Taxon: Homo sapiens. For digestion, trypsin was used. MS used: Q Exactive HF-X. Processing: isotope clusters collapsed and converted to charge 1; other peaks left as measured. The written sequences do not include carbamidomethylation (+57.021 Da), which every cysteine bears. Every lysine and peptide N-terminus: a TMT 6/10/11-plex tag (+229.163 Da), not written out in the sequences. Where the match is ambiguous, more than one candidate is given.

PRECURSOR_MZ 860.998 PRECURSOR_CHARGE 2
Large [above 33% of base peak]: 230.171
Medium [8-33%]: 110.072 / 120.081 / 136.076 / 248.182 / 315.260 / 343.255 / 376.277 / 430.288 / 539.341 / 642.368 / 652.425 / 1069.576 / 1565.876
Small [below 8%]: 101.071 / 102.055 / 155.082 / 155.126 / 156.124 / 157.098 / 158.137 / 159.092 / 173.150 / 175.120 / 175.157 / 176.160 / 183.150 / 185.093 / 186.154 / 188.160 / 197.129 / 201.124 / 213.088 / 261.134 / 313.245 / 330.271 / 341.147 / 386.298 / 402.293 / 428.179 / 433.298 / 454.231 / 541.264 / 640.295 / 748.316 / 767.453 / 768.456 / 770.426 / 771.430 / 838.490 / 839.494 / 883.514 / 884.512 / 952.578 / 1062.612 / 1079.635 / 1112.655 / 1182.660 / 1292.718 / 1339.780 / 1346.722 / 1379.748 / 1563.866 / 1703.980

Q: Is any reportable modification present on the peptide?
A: Nope.

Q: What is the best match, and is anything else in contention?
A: ISPDQLADLYK
Conf.: very high, 99%

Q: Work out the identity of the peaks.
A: intact tag at 230.171 | b1 at 343.255 | y1 at 376.277 | a1 at 315.260 | b2 at 430.288 | y3 at 652.425 | b4 at 642.368 | b8 at 1069.576 | y2 at 539.341 | immonium Y at 136.076 | int PDQ at 341.147 | a2 at 402.293 | y7 at 1079.635 | y5 at 838.490 | y7-NH3 at 1062.612 | b9 at 1182.660 | b5 at 770.426 | y4 at 767.453 | int PD at 213.088 | immonium Q at 101.071 | int SP at 185.093 | int SPDQ at 428.179 | int PDQLAD at 640.295 | int SP-CO at 157.098 | int PDQL at 454.231 | b6 at 883.514

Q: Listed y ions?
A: y1, y2, y3, y4, y5 and y7.

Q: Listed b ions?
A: b1, b2, b4, b5, b6, b8 and b9.

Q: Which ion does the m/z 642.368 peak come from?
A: m/z 642.368 is b4: the first 4 residues (ISPD), charge 1+.